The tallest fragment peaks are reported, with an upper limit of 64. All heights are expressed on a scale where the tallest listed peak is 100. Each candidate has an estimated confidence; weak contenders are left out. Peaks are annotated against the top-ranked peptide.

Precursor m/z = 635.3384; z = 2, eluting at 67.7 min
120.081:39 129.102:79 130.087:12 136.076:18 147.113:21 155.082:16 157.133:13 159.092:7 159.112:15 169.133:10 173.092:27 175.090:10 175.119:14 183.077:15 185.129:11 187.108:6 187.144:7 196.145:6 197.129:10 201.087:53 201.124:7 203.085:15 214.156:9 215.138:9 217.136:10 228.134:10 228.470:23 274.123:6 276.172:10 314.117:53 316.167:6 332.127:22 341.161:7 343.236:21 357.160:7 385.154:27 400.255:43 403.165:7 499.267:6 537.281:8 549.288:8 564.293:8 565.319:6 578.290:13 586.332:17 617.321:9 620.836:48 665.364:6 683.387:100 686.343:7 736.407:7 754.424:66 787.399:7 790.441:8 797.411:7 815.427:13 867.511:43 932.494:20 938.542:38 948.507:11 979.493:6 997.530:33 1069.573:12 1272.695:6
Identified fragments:
mz,ion
147.113,y1 +K
343.236,y3 +PV
400.255,y4 +G
586.332,y5 +W
683.387,y6 +P
754.424,y7 +A
867.511,y8 +L
938.542,y9 +A
201.087,b2 +EA
332.127,b3 +M
403.165,b4 +A
129.102,y1-H2O
130.087,y1-NH3
183.077,b2-H2O
314.117,b3-H2O
385.154,b4-H2O
173.092,a2
155.082,internal GP
157.133,internal AL-CO
169.133,internal PV-CO
175.090,internal AM-CO
185.129,internal AL
197.129,internal PV
203.085,internal AM
274.123,internal AMA
316.167,internal MAL
341.161,internal PWG
537.281,internal PWGPV
159.092,imm W
Proposed peptide: EAMALAPWGPVK
Match confidence: very strong
Modifications: none | Elemental formula: C59H92N14O15S | Calculated mass: 1268.6587 Da | Error: +2.8 ppm | Matched intensity: 64% | Bond coverage: 9 of 11 | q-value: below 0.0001 | Protein: Zinc finger protein 35 (ZNF35, P13682) | Taxon: Homo sapiens | Measured neutral mass: 1268.662 Da
Probable co-eluting peptide: KTLQDQTLVQIFKPLTHSLSDK (4+, m/z 635.86): y5 549.288, y6 686.343, y7 787.399, b7 815.427, y9 997.530, y11 1272.695

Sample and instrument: Organism of origin: Homo sapiens. Pull-down of endogenously NeonGreen-tagged DNA polymerase theta (Polθ) from nuclear extracts of HEK-293T knock-in cells to identify its binding partners, compared with the same beads incubated in extracts of untagged parental HEK cells. The study addresses how Polθ repairs DNA double-strand breaks in mitosis and interacts with homologous recombination proteins; three independent experiments were analysed. Conditions of this sample: strain: HEK-293T; material: nuclear extract; extract: mNeonGreen-Trap immunoprecipitation. Digest: trypsin. Note that the data were acquired on Orbitrap Exploris 480 with HCD fragmentation.